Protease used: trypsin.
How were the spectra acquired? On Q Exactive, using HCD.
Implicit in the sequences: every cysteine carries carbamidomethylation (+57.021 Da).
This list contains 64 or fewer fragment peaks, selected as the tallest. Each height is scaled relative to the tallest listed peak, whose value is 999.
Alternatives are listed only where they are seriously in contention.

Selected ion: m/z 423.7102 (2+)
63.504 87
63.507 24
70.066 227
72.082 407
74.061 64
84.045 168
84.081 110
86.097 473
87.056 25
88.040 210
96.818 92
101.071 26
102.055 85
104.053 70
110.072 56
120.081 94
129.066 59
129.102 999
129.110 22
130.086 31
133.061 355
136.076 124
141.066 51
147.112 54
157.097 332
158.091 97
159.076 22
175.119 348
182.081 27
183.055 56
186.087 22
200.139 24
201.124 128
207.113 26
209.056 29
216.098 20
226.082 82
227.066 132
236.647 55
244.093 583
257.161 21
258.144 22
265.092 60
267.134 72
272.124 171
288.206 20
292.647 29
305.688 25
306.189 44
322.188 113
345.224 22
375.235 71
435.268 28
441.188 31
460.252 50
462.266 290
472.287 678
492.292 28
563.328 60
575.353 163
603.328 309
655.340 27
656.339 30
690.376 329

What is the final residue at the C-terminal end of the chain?
Arginine (R).

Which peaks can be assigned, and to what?
175.119 -> y(1) +R; 288.206 -> y(2) +L; 375.235 -> y(3) +S; 472.287 -> y(4) +P; 236.647 -> y(4)(2+); 603.328 -> y(5) +M; 244.093 -> b(2) +DQ; 158.091 -> y(1)-NH3; 226.082 -> b(2)-H2O; 227.066 -> b(2)-NH3; 88.040 -> a(1); 216.098 -> a(2); 70.066 -> immonium P; 84.045 -> immonium Q-NH3; 86.097 -> immonium L/I; 101.071 -> immonium Q; 104.053 -> immonium M

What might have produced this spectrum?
{"DQMPSLR": "98%"}

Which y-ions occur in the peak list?
y1, y2, y3, y4 and y5.

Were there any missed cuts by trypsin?
Zero.